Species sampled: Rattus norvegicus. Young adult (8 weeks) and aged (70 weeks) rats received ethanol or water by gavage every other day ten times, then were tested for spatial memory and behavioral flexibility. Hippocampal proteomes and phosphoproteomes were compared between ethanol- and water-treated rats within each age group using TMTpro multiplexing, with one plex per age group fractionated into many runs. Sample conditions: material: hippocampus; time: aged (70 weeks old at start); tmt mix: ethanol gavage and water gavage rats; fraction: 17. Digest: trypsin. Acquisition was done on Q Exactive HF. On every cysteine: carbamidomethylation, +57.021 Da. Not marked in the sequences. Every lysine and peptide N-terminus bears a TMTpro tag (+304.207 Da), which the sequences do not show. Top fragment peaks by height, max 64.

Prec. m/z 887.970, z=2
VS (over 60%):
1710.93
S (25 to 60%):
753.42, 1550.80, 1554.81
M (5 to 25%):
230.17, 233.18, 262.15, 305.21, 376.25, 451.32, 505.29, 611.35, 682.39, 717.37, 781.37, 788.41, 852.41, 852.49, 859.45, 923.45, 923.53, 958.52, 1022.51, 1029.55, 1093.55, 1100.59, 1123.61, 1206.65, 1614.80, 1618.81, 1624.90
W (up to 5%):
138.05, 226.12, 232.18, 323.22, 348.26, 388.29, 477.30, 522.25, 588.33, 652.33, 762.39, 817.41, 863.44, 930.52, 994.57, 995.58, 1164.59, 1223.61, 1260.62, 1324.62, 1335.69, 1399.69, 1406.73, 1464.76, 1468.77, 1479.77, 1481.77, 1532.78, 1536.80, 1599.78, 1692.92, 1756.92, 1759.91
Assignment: AEM(+15.99)EAAVAACK 0.99
Formula: C62[13C]14H129N15[15N]4O24S2
Matched intensity: 48%
Protein: Methylmalonate-semialdehyde/malonate-semialdehyde dehydrogenase [acylating], mitochondrial (Aldh6a1, Q02253)
Residues: 77-87
Organism: Rattus norvegicus
Order taken from the database: none
What each peak is: [(753.42, "y4"), (859.45, "b6-64"), (958.52, "b7-64"), (682.39, "y3"), (611.35, "y2"), (1029.55, "b8-64"), (852.49, "y5"), (923.45, "b6"), (376.25, "b1"), (1022.51, "b7"), (788.41, "b5-64"), (451.32, "y1"), (923.53, "y6"), (505.29, "b2"), (852.41, "b5"), (305.21, "intact tag"), (717.37, "b4-64"), (1093.55, "b8"), (1100.59, "b9-64"), (781.37, "b4"), (1206.65, "y9-64"), (1123.61, "y8"), (1335.69, "y10-64"), (477.30, "a2"), (995.58, "y7 isotope"), (348.26, "a1"), (994.57, "y7"), (1164.59, "b9"), (588.33, "b3-64"), (1260.62, "b10-64"), (1399.69, "y10"), (652.33, "b3"), (1324.62, "b10")]